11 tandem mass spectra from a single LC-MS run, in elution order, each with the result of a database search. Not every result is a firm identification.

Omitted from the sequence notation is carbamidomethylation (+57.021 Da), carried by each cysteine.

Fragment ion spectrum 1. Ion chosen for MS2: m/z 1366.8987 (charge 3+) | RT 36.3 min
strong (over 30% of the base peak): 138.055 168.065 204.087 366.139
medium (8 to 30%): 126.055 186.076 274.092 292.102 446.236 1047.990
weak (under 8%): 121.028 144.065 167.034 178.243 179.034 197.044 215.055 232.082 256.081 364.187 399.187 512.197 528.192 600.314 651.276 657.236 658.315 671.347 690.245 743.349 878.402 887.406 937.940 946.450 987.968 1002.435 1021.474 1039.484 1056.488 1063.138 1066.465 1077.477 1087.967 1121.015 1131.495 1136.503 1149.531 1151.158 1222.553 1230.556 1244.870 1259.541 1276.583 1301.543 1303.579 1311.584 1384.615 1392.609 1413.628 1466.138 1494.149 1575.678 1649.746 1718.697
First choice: TVYVHANQTGYPDPSSR plus an N-glycan near 2206 Da; its composition is open, taking the precursor as the M+1 isotope peak
Confidence in the match: high
Neutral mass: 4097.674 Da
Matched peaks: 138.055 ox HexNAc fragment; 144.065 ox HexNAc fragment; 168.065 ox HexNAc-2H2O; 186.076 ox HexNAc-H2O; 204.087 ox HexNAc; 274.092 ox NeuAc-H2O; 292.102 ox NeuAc; 364.187 b3; 366.139 ox HexHexNAc; 446.236 y4; 512.197 ox HexHexNAcFuc; 528.192 ox Hex2HexNAc; 600.314 b5; 657.236 ox HexHexNAcNeuAc; 658.315 y6; 671.347 b6; 878.402 y8; 887.406 y16-NH3(2+); 946.450 Y0(2+); 1047.990 Y1(2+); 1121.015 Y1+Fuc(2+); 1149.531 Y2(2+); 1222.553 Y2+Fuc(2+); 1230.556 Y3(2+); 1311.584 Y4(2+); 1392.609 Y5(2+)

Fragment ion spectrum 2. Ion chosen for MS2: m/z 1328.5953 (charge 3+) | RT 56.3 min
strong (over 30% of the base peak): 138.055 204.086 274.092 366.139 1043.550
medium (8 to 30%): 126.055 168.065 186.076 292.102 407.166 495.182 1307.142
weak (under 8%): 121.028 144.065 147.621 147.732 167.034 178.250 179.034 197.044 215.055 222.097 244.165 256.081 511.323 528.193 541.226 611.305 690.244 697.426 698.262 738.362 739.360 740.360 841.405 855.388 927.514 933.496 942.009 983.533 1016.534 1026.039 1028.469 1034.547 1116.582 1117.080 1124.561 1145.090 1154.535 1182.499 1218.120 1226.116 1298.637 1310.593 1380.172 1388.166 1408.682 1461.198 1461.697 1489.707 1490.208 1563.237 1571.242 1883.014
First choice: LHINHNN[+2100.7615]LTESVGPLPK
Confidence in the match: high
Molecular formula: C164H267N31O82
Error: -0.9 ppm
Protein: Lumican (LUM, P51884)
Protein's organism: Homo sapiens
Neutral mass: 3982.764 Da
Order taken from the database: L1-L8, T9-E10, S11-V12, G13-L15, P16-K17
Matched peaks: 138.055 ox HexNAc fragment; 144.065 ox HexNAc fragment; 168.065 ox HexNAc-2H2O; 186.076 ox HexNAc-H2O; 204.086 ox HexNAc; 244.165 y2; 274.092 ox NeuAc-H2O; 292.102 ox NeuAc; 366.139 ox HexHexNAc; 511.323 y5; 528.193 ox Hex2HexNAc; 697.426 y7; 927.514 y9; 942.009 Y0(2+); 1043.550 Y1(2+); 1116.582 Y1+Fuc(2+); 1117.080 Y1+Fuc(2+)+i; 1145.090 Y2(2+); 1218.120 Y2+Fuc(2+); 1226.116 Y3(2+); 1307.142 Y4(2+); 1388.166 Y5(2+); 1883.014 Y0

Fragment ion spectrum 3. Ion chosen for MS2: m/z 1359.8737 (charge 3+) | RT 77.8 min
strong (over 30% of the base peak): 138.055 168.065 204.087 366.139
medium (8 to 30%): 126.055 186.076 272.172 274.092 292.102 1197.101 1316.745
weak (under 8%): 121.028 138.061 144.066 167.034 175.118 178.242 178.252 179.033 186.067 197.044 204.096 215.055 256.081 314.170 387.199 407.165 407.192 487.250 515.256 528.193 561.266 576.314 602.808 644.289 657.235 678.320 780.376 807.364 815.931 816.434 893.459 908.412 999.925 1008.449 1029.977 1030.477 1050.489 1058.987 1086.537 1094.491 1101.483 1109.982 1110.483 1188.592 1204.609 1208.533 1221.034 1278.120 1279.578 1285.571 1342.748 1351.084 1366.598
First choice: VAYSNDSANWTEYQDPR carrying about 2061 Da of N-glycan of unsettled composition, taking the precursor as the M+1 isotope peak
Confidence in the match: high
Neutral mass: 4076.599 Da
Matched peaks: 138.055 ox HexNAc fragment; 144.066 ox HexNAc fragment; 168.065 ox HexNAc-2H2O; 175.118 y1; 186.076 ox HexNAc-H2O; 204.087 ox HexNAc; 272.172 y2; 366.139 ox HexHexNAc; 387.199 y3; 515.256 y4; 528.193 ox Hex2HexNAc; 678.320 y5; 807.364 y6; 908.412 y7; 1008.449 Y0(2+); 1094.491 y8; 1109.982 Y1(2+); 1110.483 Y1(2+)+i; 1208.533 y9; 1279.578 y10; 1366.598 y11

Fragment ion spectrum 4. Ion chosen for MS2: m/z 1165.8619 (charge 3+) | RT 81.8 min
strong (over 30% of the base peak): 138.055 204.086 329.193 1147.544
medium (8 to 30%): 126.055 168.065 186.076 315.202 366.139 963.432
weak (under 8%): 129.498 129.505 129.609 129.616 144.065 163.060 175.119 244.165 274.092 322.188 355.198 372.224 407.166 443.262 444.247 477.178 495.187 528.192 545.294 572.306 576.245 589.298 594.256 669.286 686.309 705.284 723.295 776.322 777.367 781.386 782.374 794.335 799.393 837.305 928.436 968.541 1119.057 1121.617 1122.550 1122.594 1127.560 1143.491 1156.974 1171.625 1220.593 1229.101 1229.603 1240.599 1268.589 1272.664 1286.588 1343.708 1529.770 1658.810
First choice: ADGTVNQIEGEATPVNLTEPAK carrying about 1241 Da of N-glycan of unsettled composition
Confidence in the match: high
Neutral mass: 3494.564 Da
Matched peaks: 138.055 ox HexNAc fragment; 144.065 ox HexNAc fragment; 168.065 ox HexNAc-2H2O; 186.076 ox HexNAc-H2O; 204.086 ox HexNAc; 315.202 y3; 366.139 ox HexHexNAc; 444.247 y4; 528.192 ox Hex2HexNAc; 545.294 y5; 669.286 b7-NH3; 686.309 b7; 781.386 b8-H2O; 782.374 b8-NH3; 799.393 b8; 928.436 b9; 968.541 y9; 1127.560 Y0(2+); 1229.101 Y1(2+); 1229.603 Y1(2+)+i; 1268.589 b13-H2O; 1286.588 b13

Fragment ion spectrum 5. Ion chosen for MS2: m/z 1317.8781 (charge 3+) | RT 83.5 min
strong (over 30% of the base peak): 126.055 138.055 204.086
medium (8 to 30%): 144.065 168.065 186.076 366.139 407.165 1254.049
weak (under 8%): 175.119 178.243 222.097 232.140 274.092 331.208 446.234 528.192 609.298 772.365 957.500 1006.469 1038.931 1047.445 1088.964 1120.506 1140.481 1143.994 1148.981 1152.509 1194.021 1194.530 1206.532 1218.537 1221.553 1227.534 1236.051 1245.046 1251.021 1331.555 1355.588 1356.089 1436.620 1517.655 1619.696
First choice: LPHDCFQNATNSFYYDVGR plus an N-glycan near 1648 Da; its composition is open
Confidence in the match: high
Neutral mass: 3950.612 Da
Matched peaks: 138.055 ox HexNAc fragment; 144.065 ox HexNAc fragment; 168.065 ox HexNAc-2H2O; 175.119 y1; 186.076 ox HexNAc-H2O; 204.086 ox HexNAc; 232.140 y2; 331.208 y3; 366.139 ox HexHexNAc; 446.234 y4; 528.192 ox Hex2HexNAc; 609.298 y5; 772.365 y6; 1006.469 y8; 1038.931 y17-NH3(2+); 1047.445 y17(2+); 1120.506 y9; 1152.509 Y0(2+); 1221.553 y10; 1254.049 Y1(2+); 1355.588 Y2(2+); 1356.089 Y2(2+)+i; 1436.620 Y3(2+); 1517.655 y13-NH3

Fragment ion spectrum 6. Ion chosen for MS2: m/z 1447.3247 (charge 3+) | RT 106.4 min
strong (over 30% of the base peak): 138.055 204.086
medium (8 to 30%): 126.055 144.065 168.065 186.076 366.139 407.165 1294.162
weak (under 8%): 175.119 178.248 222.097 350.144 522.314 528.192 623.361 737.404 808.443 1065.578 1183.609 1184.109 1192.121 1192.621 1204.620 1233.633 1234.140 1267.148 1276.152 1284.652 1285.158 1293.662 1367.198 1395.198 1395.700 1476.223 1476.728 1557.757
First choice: LGLSFNSISAVDNGSLANTPHLR carrying about 1956 Da of N-glycan of unsettled composition, taking the precursor as the M+1 isotope peak
Confidence in the match: high
Neutral mass: 4338.952 Da
Matched peaks: 138.055 ox HexNAc fragment; 144.065 ox HexNAc fragment; 168.065 ox HexNAc-2H2O; 175.119 y1; 186.076 ox HexNAc-H2O; 204.086 ox HexNAc; 366.139 ox HexHexNAc; 522.314 y4; 528.192 ox Hex2HexNAc; 623.361 y5; 737.404 y6; 808.443 y7; 1065.578 y10; 1192.121 Y0(2+); 1192.621 Y0(2+)+i; 1204.620 b12; 1293.662 Y1(2+); 1395.198 Y2(2+); 1395.700 Y2(2+)+i; 1476.223 Y3(2+); 1476.728 Y3(2+)+i

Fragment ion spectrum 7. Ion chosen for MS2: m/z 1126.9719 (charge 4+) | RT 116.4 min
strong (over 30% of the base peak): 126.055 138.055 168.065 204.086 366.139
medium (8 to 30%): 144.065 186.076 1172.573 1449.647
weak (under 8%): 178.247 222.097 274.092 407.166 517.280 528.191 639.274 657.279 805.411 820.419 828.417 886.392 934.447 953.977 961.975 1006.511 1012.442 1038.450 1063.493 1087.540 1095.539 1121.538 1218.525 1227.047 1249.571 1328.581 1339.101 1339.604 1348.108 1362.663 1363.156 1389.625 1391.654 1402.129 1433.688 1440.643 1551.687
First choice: ELPGVCNETMMALWEECKPCLK with an N-glycan of about 1810 Da, composition not settled
Confidence in the match: high
Neutral mass: 4503.858 Da
Matched peaks: 138.055 ox HexNAc fragment; 144.065 ox HexNAc fragment; 168.065 ox HexNAc-2H2O; 186.076 ox HexNAc-H2O; 204.086 ox HexNAc; 366.139 ox HexHexNAc; 517.280 y4; 528.191 ox Hex2HexNAc; 805.411 y6; 934.447 y7; 1063.493 y8; 1218.525 b20(2+); 1227.047 y20(2+); 1249.571 y9; 1348.108 Y0(2+); 1362.663 y10; 1433.688 y11; 1449.647 Y1(2+)

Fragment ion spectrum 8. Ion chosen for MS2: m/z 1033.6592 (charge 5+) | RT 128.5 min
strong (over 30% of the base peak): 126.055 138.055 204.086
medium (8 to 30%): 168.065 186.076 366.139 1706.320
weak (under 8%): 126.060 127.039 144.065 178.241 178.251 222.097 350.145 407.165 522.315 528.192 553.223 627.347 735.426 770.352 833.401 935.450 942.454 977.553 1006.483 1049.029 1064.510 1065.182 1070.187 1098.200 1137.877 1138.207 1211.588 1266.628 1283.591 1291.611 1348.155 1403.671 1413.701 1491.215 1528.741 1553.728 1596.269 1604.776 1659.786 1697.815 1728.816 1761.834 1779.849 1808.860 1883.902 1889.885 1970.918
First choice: INGTQICPNDLVAFHDFSSDLENVPHLR, glycosylated (about 1956 Da of glycan, composition uncertain)
Confidence in the match: high
Neutral mass: 5163.260 Da
Matched peaks: 138.055 ox HexNAc fragment; 144.065 ox HexNAc fragment; 168.065 ox HexNAc-2H2O; 186.076 ox HexNAc-H2O; 204.086 ox HexNAc; 366.139 ox HexHexNAc; 522.315 y4; 528.192 ox Hex2HexNAc; 627.347 b6; 735.426 y6; 770.352 b7-NH3; 833.401 y14(2+); 942.454 y16(2+); 977.553 y8; 1070.187 Y0(3+); 1137.877 Y1(3+); 1138.207 Y1(3+)+i; 1211.588 y21(2+); 1266.628 y11; 1291.611 y22(2+); 1348.155 y23(2+); 1403.671 y24-NH3(2+); 1413.701 y12; 1491.215 y26(2+); 1528.741 y13; 1604.776 Y0(2+); 1706.320 Y1(2+); 1883.902 y16

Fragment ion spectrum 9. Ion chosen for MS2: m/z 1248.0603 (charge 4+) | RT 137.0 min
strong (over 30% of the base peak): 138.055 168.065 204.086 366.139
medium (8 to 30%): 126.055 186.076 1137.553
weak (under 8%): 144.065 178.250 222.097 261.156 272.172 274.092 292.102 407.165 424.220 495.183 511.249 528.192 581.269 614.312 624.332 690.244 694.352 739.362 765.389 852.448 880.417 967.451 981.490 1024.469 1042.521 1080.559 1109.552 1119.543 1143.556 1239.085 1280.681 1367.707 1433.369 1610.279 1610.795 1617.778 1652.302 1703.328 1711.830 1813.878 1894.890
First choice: none found
Neutral mass: 4988.212 Da

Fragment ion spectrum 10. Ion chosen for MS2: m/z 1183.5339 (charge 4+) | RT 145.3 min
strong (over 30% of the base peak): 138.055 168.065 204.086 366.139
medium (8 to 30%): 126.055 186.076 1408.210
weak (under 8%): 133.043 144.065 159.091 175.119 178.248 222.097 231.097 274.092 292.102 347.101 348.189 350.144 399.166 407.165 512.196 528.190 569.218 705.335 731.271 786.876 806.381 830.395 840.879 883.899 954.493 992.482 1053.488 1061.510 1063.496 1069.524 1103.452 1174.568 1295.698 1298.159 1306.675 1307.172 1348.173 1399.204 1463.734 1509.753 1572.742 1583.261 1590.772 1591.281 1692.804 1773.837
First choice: no peptide assigned
Neutral mass: 4730.106 Da

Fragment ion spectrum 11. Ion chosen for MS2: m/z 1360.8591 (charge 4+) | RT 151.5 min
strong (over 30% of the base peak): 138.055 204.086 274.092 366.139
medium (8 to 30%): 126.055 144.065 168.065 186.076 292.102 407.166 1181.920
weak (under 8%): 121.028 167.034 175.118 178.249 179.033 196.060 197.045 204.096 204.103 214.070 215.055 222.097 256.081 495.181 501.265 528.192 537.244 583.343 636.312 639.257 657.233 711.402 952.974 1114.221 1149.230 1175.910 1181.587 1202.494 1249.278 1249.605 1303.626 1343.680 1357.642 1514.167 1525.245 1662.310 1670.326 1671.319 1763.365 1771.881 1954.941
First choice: unassigned
Neutral mass: 5439.407 Da

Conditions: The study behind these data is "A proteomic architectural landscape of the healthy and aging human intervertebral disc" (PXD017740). The material is from Homo sapiens. Sample details: material: intervertebral disc; extract: 4M guanidine hydrochloride extract, tryptic peptides; fraction: high pH reversed-phase fraction 2. For digestion, trypsin was used. Spectra were recorded on Orbitrap Fusion Lumos using HCD fragmentation.